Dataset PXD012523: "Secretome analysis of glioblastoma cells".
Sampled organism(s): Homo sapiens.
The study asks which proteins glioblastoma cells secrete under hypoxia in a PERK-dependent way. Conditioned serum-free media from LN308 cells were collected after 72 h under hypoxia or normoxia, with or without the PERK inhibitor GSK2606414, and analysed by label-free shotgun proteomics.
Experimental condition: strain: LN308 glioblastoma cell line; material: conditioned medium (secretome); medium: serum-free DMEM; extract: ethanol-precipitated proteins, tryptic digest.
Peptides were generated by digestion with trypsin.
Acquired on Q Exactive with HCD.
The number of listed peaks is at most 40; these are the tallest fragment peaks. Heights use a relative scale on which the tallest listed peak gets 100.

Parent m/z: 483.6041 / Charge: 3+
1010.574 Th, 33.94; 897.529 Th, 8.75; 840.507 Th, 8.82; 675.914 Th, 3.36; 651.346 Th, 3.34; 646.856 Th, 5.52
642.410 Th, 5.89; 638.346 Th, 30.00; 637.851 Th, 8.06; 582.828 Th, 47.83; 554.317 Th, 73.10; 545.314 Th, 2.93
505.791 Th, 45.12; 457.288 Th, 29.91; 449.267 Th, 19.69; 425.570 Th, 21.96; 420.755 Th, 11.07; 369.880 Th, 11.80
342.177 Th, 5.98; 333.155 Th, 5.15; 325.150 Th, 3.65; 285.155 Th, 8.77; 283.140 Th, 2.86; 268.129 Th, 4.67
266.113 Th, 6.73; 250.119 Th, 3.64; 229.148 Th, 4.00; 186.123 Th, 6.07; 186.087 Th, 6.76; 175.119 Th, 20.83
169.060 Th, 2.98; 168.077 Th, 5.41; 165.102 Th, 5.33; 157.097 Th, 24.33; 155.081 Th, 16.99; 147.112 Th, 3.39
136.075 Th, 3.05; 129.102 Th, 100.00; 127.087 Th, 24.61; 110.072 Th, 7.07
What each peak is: 129.102 is a2; 554.317 is y11++; 582.828 is y12++; 505.791 is y10++; 1010.574 is y10; 638.346 is y13-NH3++; 457.288 is y4; 127.087 is int GP-CO; 157.097 is b2; 175.119 is y1; 449.267 is y9++; 155.081 is int GP; 420.755 is y8++; 840.507 is y8; 285.155 is b3; 897.529 is y9; 637.851 is b14++; 186.087 is int QG; 186.123 is int GK; 342.177 is b4; 642.410 is y6; 646.856 is y13++; 268.129 is b3-NH3; 229.148 is y4++; 325.150 is b4-NH3; 545.314 is y11-H2O++; 283.140 is int QGP
Plausible peptides:
1. GVQGPP[+15.9949]GPTGKPGKR, probability 0.90
Precursor error: +0.6 ppm
Matched intensity: 87%
Bonds covered: 9 of 14
Protein's organism: Homo sapiens
Precursor neutral mass: 1447.790 Da
Order taken from the database: G1-V2, P8-T9, G10-K11, P12-K14